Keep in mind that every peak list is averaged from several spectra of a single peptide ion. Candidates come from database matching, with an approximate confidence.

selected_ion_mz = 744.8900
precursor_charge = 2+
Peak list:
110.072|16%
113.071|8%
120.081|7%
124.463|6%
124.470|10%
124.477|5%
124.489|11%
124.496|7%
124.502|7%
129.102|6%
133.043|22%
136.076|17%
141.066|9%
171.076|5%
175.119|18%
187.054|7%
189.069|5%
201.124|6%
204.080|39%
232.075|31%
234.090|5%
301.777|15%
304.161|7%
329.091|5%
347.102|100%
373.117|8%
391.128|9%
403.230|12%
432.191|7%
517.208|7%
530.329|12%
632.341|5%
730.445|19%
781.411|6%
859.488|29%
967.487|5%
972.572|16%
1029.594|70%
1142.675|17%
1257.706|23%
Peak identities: 175.119 y1; 304.161 y2; 403.230 y3; 530.329 y4; 730.445 y6; 859.488 y7; 972.572 y8; 1029.594 y9; 1142.675 y10; 1257.706 y11; 232.075 b2; 347.102 b3; 517.208 b5; 329.091 b3-H2O; 133.043 a1; 204.080 a2; 201.124 int. TV
Candidate sequences:
1) C(cam)ADLGLETVI(me)VER	near certain, 99%
Modified residues: carbamidomethylation on C1 and methylation on I10 | Calculated monoisotopic mass: 1487.7654 Da | Protein's organism: Escherichia coli | Order not fixed by the main ion series: C1-A2, T8-V9

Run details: The sample is from Escherichia coli. The fragmentation method was HCD.